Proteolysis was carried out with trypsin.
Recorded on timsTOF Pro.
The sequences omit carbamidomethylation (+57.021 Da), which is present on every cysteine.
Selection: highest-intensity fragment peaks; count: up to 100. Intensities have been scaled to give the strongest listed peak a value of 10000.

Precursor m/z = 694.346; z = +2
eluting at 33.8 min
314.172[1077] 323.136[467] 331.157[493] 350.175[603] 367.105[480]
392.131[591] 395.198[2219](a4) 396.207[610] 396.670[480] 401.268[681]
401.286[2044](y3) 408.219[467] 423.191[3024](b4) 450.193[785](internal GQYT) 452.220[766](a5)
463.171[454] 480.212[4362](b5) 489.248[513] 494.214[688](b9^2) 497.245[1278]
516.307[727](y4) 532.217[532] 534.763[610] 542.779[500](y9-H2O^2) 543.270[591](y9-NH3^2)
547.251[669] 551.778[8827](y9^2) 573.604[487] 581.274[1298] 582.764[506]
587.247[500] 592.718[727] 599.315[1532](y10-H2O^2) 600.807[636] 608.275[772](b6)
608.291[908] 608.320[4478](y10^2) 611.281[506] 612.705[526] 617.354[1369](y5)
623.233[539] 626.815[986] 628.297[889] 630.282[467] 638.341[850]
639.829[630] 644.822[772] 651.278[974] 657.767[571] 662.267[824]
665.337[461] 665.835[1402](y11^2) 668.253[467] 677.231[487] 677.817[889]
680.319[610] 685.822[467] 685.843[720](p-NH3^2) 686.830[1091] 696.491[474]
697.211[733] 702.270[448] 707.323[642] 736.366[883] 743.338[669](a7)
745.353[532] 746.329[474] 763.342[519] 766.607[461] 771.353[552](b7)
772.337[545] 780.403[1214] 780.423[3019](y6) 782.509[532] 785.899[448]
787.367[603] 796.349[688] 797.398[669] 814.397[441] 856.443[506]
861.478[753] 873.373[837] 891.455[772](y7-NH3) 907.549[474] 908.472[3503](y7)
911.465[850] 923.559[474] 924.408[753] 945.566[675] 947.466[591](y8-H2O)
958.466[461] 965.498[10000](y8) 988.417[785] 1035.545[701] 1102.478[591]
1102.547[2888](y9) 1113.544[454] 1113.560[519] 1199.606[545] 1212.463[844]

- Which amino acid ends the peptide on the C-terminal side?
  It is arginine (R).

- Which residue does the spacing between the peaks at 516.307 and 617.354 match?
  The gap equals 101.047 and corresponds to threonine (T), which has a residue mass of 101.048.

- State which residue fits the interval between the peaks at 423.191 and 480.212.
  The residue matching the gap of 57.021 is glycine (G), residue mass 57.021.

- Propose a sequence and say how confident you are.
  GDIHGQYTDLLR (0.99)

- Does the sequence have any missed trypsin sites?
  No, none.